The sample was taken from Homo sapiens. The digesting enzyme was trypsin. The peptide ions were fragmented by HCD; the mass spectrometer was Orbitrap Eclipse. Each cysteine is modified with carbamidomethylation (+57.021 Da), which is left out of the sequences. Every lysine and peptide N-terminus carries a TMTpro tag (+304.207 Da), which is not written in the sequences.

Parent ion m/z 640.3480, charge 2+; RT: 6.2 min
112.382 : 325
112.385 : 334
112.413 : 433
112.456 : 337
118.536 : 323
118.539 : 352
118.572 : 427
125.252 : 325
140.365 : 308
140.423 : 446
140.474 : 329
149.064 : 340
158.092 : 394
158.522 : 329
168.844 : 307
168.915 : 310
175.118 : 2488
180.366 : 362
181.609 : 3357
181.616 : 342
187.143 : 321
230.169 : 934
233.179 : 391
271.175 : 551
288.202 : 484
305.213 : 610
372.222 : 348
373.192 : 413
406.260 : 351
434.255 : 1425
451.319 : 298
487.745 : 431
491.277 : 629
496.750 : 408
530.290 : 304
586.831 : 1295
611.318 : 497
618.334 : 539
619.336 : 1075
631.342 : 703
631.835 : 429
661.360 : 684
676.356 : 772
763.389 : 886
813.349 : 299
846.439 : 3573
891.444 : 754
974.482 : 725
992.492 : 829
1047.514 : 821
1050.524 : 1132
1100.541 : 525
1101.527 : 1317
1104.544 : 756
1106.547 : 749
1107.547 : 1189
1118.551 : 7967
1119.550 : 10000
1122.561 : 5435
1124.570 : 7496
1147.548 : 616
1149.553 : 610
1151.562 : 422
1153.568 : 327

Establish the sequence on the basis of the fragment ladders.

Since the precursor at m/z 640.3480 has charge 2+, its neutral mass is 1278.681 Da.

Here is the y series, read from the C-terminus and starting from water plus a proton (19.018):
y1 175.118: +156.100 = R
y2 288.202: +113.084 = L/I
y? 661.360: +373.158 = residues not identified by this step
y? 846.439: +185.079 = tentatively A + N, or G + Q, order unknown
Gap from the last y ion to MH+: 433.25 = E with the terminal +304.21

b-ion ladder, read starting at the N-terminus, from a single proton (1.007):
b1 434.255: +433.248 = E with the terminal +304.21
b2 491.277: +57.022 = G
b3 619.336: +128.059 = Q
b4 676.356: +57.020 = G
b5 763.389: +87.033 = S
b6 891.444: +128.055 = Q
b7 992.492: +101.048 = T
From the last b ion up to MH+ less water: 269.19 = tentatively L/I + R, order unknown

Assigned peptide EGQGSQTLR, theoretical mass 1278.685 Da. The mass differences alone cannot distinguish L from I.

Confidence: confident, 99%
Annotation: y1 = 175.12 | y2 = 288.20 | y6 = 661.36 | y8 = 846.44 | b1 = 434.26 | b2 = 491.28 | b3 = 619.34 | b4 = 676.36 | b5 = 763.39 | b6 = 891.44 | b7 = 992.49 | y1-NH3 = 158.09 | y2-NH3 = 271.18 | y3-NH3 = 372.22 | b7-H2O = 974.48 | a1 = 406.26 | precursor-H2O++ = 631.34 | precursor-NH3++ = 631.84 | intact tag = 305.21